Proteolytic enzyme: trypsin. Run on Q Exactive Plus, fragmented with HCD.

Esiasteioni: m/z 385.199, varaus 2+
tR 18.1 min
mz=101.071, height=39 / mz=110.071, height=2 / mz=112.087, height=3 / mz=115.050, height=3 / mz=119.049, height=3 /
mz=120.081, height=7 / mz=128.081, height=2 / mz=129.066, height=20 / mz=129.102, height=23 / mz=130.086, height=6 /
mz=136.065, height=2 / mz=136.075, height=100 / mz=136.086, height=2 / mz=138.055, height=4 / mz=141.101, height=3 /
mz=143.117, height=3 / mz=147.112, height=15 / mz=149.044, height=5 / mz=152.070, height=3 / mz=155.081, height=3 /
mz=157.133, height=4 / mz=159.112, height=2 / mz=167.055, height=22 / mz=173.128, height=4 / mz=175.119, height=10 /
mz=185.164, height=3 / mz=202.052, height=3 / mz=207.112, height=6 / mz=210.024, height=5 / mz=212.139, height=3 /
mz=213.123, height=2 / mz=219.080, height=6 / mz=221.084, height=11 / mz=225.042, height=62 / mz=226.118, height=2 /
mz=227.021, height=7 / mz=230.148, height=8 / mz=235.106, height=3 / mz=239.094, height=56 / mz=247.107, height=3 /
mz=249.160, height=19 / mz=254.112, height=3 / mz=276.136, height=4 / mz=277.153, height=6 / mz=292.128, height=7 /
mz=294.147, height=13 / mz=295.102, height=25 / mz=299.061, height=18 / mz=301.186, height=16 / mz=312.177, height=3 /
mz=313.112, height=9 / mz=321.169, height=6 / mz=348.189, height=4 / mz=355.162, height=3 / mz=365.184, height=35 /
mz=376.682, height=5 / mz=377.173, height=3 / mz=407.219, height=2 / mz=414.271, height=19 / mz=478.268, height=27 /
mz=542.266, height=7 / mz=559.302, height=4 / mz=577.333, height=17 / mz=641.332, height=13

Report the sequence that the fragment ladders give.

For the precursor at m/z 385.199 in charge state 2+, the neutral mass is 768.383 Da.

y fragments, read from the C-terminus, starting with one water and one proton (19.018):
y1 147.112: +128.094 = K
y2 294.147: +147.035 = M(+15.99)
y3 365.184: +71.037 = A
y4 478.268: +113.084 = L/I
y5 641.332: +163.064 = Y
From the final y ion to the full peptide (MH+): 128.06 = a gap that fits Q, or A + G (order open)

From the N-terminus, the b series, with one proton (1.007) as its origin:
b 129.066: +128.059 = a gap that fits Q, or A + G (order open)
b 292.128: +163.062 = Y

Reading, N- to C-terminus: (128.059 Da)YLAM[Oxidation]K (unresolved stretches are given as masses). L = Leu or Ile.

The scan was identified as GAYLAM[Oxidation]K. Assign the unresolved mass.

GA weighs 128.059, for the gap of 128.059.
The whole peptide comes to 768.384 Da, against 768.383 measured.

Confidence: secure, 99%
Peak identities: 147.112 is y(1) | 294.147 is y(2) | 365.184 is y(3) | 478.268 is y(4) | 641.332 is y(5) | 321.169 is y(5)(2+) | 129.066 is b(2) | 292.128 is b(3) | 129.102 is y(1)-18 | 130.086 is y(1)-17 | 230.148 is y(2)-64 | 276.136 is y(2)-18 | 301.186 is y(3)-64 | 414.271 is y(4)-64 | 577.333 is y(5)-64 | 101.071 is a(2) | 376.682 is precursor-17(2+) | 348.189 is int. AYL | 136.075 is Imm-Y